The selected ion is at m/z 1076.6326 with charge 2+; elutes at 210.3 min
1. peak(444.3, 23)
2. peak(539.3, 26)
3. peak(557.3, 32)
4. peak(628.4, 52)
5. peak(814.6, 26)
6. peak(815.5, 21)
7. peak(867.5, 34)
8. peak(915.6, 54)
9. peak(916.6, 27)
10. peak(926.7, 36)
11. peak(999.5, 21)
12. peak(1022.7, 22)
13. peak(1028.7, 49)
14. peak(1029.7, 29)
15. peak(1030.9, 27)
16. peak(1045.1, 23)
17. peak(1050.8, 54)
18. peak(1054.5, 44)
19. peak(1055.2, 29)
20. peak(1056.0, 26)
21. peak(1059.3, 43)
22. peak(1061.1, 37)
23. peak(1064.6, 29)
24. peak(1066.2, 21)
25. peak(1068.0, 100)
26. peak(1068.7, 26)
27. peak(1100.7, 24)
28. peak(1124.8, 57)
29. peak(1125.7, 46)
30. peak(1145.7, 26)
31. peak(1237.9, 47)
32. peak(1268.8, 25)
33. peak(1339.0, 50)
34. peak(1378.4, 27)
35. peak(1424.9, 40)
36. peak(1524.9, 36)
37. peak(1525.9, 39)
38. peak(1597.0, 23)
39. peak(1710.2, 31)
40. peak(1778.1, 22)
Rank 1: [TMT6plex]-TILATGELGSLTNIYK[TMT6plex]
Reliability: very high, 99%
PTMs: a TMT 6/10/11-plex tag on the N-terminus and a TMT 6/10/11-plex tag on K16
Chemical formula: C92[13C]8H168N20[15N]2O29
Calculated mass: 2151.2557 Da
Precursor mass error: -2.3 ppm
Intensity explained: 48%
Cleavages seen: 6 of 15
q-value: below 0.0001
Source protein: deoxyribose-phosphate aldolase (Dera, F1M1H0)
Location: 189-204
Neutral mass: 2151.251 Da
Ions assigned:
444.3 → b2
539.3 → y2 or b3-H2O
557.3 → b3
628.4 → b4
867.5 → y5
915.6 → b7
916.6 → b7 isotope
1028.7 → b8
1029.7 → b8 isotope
1068.0 → prec-H2O++
1124.8 → y8
1125.7 → y8 isotope
1237.9 → y9
1524.9 → y12
1525.9 → y12 isotope
1597.0 → b14-NH3

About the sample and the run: The sample material stems from Rattus norvegicus. Sample conditions: strain: Han Wistar (RjHan:WI); time: 12 weeks on diet; diet: CDAA and CSAA animals mixed in one TMT plex. The protease here was trypsin. Spectra from Orbitrap Fusion Lumos, fragmentation method CID. Fragments were measured at unit resolution, so match them within 0.5 m/z.